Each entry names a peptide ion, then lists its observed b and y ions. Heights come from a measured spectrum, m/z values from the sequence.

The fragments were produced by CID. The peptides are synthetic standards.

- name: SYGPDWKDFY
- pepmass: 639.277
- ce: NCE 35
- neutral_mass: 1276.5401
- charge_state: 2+
mass	relative abundance	assignment
182.081	0.06	y(1)
251.103	0.11	b(2)
308.124	0.07	b(3)
329.150	0.09	y(2)
475.206	0.05	b(8)++
485.719	0.11	y(7)++
514.230	0.64	y(8)++
520.204	0.10	b(5)
548.740	1.00	b(9)++
572.271	0.13	y(4)
595.761	0.09	y(9)++
706.283	0.07	b(6)
758.351	0.12	y(5)
834.378	0.04	b(7)
873.378	0.02	y(6)
949.405	0.10	b(8)
970.430	0.12	y(7)
1027.452	0.42	y(8)
1096.473	0.38	b(9)
END

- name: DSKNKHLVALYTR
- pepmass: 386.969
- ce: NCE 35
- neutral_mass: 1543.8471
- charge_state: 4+
mass	relative abundance	assignment
175.119	0.05	y(1)
203.066	0.01	b(2)
220.119	0.16	y(3)++
276.167	0.33	y(2)
287.153	0.01	b(5)++
308.175	0.14	b(8)+++
312.179	0.04	y(5)++
331.161	0.02	b(3)
331.854	0.19	b(9)+++
355.683	0.02	b(6)++
367.557	0.03	y(9)+++
369.549	1.00	b(10)+++
405.572	0.02	y(10)+++
412.225	0.03	b(7)++
418.255	0.03	y(7)++
423.903	0.20	b(11)+++
439.230	0.56	y(3)
445.204	0.02	b(4)
448.270	0.02	y(11)+++
457.586	0.05	b(12)+++
461.759	0.22	b(8)++
477.281	0.03	y(12)+++
486.785	0.03	y(8)++
497.277	0.36	b(9)++
552.314	0.04	y(4)
553.819	0.44	b(10)++
573.299	0.01	b(5)
623.351	0.03	y(5)
635.351	0.03	b(11)++
END

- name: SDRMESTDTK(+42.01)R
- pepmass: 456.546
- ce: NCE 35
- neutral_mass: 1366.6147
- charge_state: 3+
mass	relative abundance	assignment
175.119	0.06	y(1)
203.066	0.04	b(2)
223.640	0.05	y(3)++
281.153	0.12	y(4)++
310.129	0.14	b(5)++
331.677	0.39	y(5)++
345.224	0.27	y(2)
353.645	0.15	b(6)++
359.167	0.03	b(3)
375.193	0.23	y(6)++
404.169	0.44	b(7)++
439.714	0.32	y(7)++
446.272	0.70	y(3)
490.208	0.07	b(4)
505.235	0.02	y(8)++
512.206	0.14	b(9)++
561.299	1.00	y(4)
583.285	0.07	y(9)++
597.259	0.05	b(10)++
619.250	0.41	b(5)
640.799	0.02	y(10)++
662.347	0.19	y(5)
706.282	0.28	b(6)
749.379	0.13	y(6)
807.330	0.12	b(7)
922.357	0.04	b(8)
END

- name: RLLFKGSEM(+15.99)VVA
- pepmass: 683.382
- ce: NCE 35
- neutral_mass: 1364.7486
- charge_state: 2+
mass	relative abundance	assignment
270.192	0.02	b(2)
358.234	0.01	b(6)++
383.277	0.10	b(3)
466.272	0.01	b(8)++
492.247	0.01	y(9)++
530.345	0.20	b(4)
539.789	0.07	b(9)++
548.789	0.05	y(10)++
589.324	0.42	b(10)++
638.858	0.57	b(11)++
651.302	1.00	y(6)
658.440	0.12	b(5)
708.323	0.01	y(7)
715.461	0.03	b(6)
802.493	0.03	b(7)
836.418	0.02	y(8)
931.536	0.07	b(8)
983.487	0.02	y(9)
1078.571	0.02	b(9)
1177.640	0.02	b(10)
END

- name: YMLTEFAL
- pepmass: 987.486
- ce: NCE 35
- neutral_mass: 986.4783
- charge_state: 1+
mass	relative abundance	assignment
479.250	0.05	y(4)
509.243	0.05	b(4)
580.298	0.04	y(5)
638.285	0.16	b(5)
693.382	0.17	y(6)
785.354	0.46	b(6)
856.391	1.00	b(7)
END

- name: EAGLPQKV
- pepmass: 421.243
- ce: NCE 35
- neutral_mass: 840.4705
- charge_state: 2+
mass	relative abundance	assignment
201.087	0.02	b(2)
246.181	0.03	y(2)
321.203	0.01	y(6)++
362.703	0.04	b(7)++
371.193	0.09	b(4)
374.240	0.01	y(3)
471.293	1.00	y(4)
596.304	0.01	b(6)
641.398	0.03	y(6)
724.399	0.01	b(7)
END

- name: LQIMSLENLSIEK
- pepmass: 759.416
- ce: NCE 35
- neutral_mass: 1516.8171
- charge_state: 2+
mass	relative abundance	assignment
242.150	0.27	b(2)
276.155	0.06	y(2)
355.234	0.29	b(3)
389.239	0.11	y(3)
476.271	0.42	y(4)
486.274	0.10	b(4)
573.307	0.07	b(5)
589.356	0.10	y(5)
638.844	0.11	y(11)++
686.391	0.14	b(6)
703.398	0.33	y(6)
815.433	0.09	b(7)
832.441	0.45	y(7)
929.476	0.04	b(8)
945.525	0.26	y(8)
1032.557	0.82	y(9)
1042.560	0.24	b(9)
1129.592	0.10	b(10)
1163.598	0.76	y(10)
1242.676	0.05	b(11)
1276.682	1.00	y(11)
1371.719	0.08	b(12)
END

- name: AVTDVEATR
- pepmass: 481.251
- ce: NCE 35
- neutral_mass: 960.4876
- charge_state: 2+
mass	relative abundance	assignment
171.113	0.20	b(2)
175.119	0.04	y(1)
272.160	0.07	b(3)
276.167	0.06	y(2)
347.204	0.15	y(3)
387.187	0.15	b(4)
396.198	0.44	y(7)++
445.733	0.03	y(8)++
476.246	0.20	y(4)
575.315	0.13	y(5)
615.298	0.08	b(6)
686.336	0.06	b(7)
690.342	0.16	y(6)
787.383	0.04	b(8)
791.389	1.00	y(7)
END

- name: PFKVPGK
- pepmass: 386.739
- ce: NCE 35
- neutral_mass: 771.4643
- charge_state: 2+
mass	relative abundance	assignment
147.113	0.06	y(1)
200.631	0.03	y(4)++
204.134	0.05	y(2)
245.128	0.42	b(2)
264.679	0.02	y(5)++
285.176	0.09	b(5)++
301.187	0.68	y(3)
338.213	0.17	y(6)++
373.223	0.21	b(3)
400.255	0.33	y(4)
472.292	0.56	b(4)
528.350	1.00	y(5)
569.345	0.03	b(5)
626.366	0.10	b(6)
675.419	0.50	y(6)
END

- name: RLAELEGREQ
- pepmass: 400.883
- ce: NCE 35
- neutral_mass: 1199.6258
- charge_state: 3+
mass	relative abundance	assignment
147.076	0.04	y(1)
171.118	0.02	b(3)++
235.640	0.02	b(4)++
245.124	0.03	y(4)++
270.192	0.06	b(2)
276.119	0.03	y(2)
292.182	0.31	b(5)++
309.646	0.27	y(5)++
341.230	0.14	b(3)
356.703	0.71	b(6)++
366.188	0.16	y(6)++
385.214	0.47	b(7)++
432.220	0.03	y(3)
463.264	0.08	b(8)++
470.272	0.57	b(4)
489.242	1.00	y(4)
527.786	0.15	b(9)++
583.356	0.35	b(5)
618.284	0.29	y(5)
712.399	0.02	b(6)
END